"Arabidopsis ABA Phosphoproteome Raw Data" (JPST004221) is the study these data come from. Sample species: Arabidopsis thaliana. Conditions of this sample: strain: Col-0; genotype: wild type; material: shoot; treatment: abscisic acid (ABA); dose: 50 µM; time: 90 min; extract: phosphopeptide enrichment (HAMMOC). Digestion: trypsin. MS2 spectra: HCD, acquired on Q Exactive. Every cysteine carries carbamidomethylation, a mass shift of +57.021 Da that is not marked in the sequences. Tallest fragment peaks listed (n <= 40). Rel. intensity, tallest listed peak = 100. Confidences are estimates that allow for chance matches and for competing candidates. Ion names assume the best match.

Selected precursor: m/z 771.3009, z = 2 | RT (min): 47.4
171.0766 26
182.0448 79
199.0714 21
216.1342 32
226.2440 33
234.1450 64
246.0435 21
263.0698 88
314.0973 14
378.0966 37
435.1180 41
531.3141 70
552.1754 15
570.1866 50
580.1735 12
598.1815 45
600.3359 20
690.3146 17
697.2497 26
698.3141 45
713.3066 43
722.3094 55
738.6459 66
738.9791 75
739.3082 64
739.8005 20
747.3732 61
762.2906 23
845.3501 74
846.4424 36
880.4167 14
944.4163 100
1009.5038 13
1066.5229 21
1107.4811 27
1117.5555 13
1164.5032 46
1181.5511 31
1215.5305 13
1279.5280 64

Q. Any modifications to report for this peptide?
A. Yes. The peptide carries the following: oxidation on M2, oxidation on M7 and phosphorylation on S8.

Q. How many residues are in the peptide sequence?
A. The peptide is 13 residues long.

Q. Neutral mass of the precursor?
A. With 1.00728 as the proton mass, (m/z − 1.00728) × 2 = 1540.587 Da.

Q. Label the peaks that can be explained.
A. y2 +SK at 234.1450, y5 +PSL at 531.3141, y6 +S(+79.97) at 698.3141, y7 +M(+15.99) at 845.3501, y8 +V at 944.4163, y9 +Y at 1107.4811, y10 +G at 1164.5032, y11 +D at 1279.5280, b2 +DM(+15.99) at 263.0698, b3 +D at 378.0966, b4 +G at 435.1180, b5 +Y at 598.1815, b6 +V at 697.2497, y2-H2O at 216.1342, y6-H3PO4 at 600.3359, y7-H3PO4 at 747.3732, y8-H3PO4 at 846.4424, y8-CH4SO at 880.4167, y9-H3PO4 at 1009.5038, y10-H3PO4 at 1066.5229, y11-H3PO4 at 1181.5511, y11-CH4SO at 1215.5305, b2-CH4SO at 199.0714, b3-CH4SO at 314.0973, b5-H2O at 580.1735, a5 at 570.1866, p-H3PO4++ at 722.3094, p-H2O++ at 762.2906

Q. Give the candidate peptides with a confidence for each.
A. DM(+15.99)DGYVM(+15.99)S(+79.97)PSLSK
How sure: 95%

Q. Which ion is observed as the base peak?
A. m/z 944.4163 = y8; the last 8 residues (VMSPSLSK), charge 1+.

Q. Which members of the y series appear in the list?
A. y2, y5, y6, y7, y8, y9, y10 and y11.